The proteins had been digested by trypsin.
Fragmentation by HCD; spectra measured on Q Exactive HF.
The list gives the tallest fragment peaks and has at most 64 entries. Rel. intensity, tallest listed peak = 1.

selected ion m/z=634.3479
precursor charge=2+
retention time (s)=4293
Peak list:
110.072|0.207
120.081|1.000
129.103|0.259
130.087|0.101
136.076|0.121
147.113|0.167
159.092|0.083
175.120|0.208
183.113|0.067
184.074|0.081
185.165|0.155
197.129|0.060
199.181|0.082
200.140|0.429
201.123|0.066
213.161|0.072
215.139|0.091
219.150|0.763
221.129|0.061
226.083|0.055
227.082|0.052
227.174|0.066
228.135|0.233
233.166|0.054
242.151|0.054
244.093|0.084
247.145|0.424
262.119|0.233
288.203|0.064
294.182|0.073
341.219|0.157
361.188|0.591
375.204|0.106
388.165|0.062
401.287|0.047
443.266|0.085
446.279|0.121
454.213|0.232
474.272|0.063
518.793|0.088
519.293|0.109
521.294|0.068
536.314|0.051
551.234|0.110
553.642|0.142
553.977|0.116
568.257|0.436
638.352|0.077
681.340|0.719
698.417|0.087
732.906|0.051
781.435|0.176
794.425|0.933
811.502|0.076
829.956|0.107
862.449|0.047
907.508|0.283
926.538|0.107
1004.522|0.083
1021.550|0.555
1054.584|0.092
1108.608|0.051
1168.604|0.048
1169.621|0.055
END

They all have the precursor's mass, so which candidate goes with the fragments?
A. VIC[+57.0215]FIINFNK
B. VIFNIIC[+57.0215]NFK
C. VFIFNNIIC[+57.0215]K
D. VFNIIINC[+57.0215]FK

It is D, VFNIIINC[+57.0215]FK. Tally of matched b and y ions: 3 for A, 8 for B, 4 for C and 11 for D.

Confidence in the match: 99%
Assigned peaks:
120.081 imm. F
129.103 y(1)-H2O
130.087 y(1)-NH3
147.113 y(1)
199.181 internal II-CO
200.140 internal NI-CO
219.150 a(2)
227.174 internal II
228.135 internal NI
247.145 b(2)
262.119 internal FN
294.182 y(2)
341.219 internal NII
361.188 b(3)
375.204 internal FNI
388.165 internal INC[+57.0215]
446.279 a(4)
454.213 y(3)
474.272 b(4)
551.234 y(4)-NH3
568.257 y(4)
681.340 y(5)
794.425 y(6)
907.508 y(7)
1004.522 y(8)-NH3
1021.550 y(8)